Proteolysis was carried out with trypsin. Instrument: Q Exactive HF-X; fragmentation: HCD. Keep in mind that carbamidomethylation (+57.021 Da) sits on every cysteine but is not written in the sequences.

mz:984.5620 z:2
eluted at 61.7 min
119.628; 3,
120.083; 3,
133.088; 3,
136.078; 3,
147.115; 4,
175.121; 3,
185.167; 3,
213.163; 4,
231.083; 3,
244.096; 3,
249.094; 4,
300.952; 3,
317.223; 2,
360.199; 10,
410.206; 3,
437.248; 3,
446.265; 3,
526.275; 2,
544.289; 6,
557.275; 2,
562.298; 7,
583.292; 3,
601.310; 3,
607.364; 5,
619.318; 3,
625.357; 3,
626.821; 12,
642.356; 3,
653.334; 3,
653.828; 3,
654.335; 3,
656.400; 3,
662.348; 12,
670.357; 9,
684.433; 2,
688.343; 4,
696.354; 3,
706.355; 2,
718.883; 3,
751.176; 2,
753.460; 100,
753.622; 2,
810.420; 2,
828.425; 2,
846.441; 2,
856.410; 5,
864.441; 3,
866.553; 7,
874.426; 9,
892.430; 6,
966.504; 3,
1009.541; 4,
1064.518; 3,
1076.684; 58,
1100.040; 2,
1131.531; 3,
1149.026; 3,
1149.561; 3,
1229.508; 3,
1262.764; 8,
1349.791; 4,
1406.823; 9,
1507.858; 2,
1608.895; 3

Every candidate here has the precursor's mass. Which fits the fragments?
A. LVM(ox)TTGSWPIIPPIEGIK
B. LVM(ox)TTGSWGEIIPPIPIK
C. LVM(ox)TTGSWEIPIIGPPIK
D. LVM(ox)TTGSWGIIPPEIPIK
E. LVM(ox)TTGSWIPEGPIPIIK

The answer is A. Totals of matched b and y ions: 16 for A, 13 for B, 13 for C, 13 for D and 13 for E.

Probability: 0.99
Labelled peaks: y(1) 147.115; a(2) 185.167; b(2) 213.163; int. M(ox)T-H2O 231.083; int. M(ox)T 249.094; y(3) 317.223; b(3) 360.199; int. PPIE 437.248; y(4) 446.265; b(5)-H2O 544.289; b(5) 562.298; b(6)-H2O 601.310; b(6) 619.318; b(7)-CH4SO 642.356; y(6) 656.400; b(7)-H2O 688.343; b(7) 706.355; y(7) 753.460; a(8) 864.441; y(8) 866.553; b(8)-H2O 874.426; b(8) 892.430; y(10) 1076.684; y(11) 1262.764; y(12) 1349.791; y(13) 1406.823; y(14) 1507.858